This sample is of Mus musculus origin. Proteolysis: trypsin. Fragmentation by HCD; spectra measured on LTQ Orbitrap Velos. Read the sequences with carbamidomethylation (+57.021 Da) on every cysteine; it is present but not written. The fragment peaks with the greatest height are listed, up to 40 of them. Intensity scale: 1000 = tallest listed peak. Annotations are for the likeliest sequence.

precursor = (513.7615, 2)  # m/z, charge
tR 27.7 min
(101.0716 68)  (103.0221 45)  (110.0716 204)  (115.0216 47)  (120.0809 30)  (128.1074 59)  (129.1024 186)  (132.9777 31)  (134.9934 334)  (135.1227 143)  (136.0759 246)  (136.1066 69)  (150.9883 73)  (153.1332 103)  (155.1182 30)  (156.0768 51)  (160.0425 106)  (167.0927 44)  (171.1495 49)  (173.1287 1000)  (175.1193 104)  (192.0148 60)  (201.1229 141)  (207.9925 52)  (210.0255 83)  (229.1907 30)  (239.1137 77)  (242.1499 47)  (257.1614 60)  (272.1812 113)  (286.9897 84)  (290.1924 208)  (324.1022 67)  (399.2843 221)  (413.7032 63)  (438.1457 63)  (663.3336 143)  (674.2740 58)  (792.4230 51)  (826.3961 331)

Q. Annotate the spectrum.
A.
m/z 153.13: y1 +K(+6.02)
m/z 290.19: y2 +H
m/z 663.33: y5 +CNV
m/z 826.40: y6 +Y
m/z 413.70: y6(2+)
m/z 201.12: b2 +TV
m/z 135.12: y1-H2O
m/z 136.11: y1-NH3
m/z 272.18: y2-H2O
m/z 173.13: a2
m/z 324.10: internal-YC
m/z 438.15: internal-YCN
m/z 110.07: imm. H
m/z 136.08: imm. Y

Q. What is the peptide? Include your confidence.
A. TVYCNVHK(+6.02), probability 98%

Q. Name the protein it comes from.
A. Transcription intermediary factor 1-beta (Trim28, Q62318), residues 207 to 214.

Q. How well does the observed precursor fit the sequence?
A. Since the calculated m/z is 513.7603, the error works out to +2.4 ppm.

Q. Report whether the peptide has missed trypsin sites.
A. Missed sites: 0.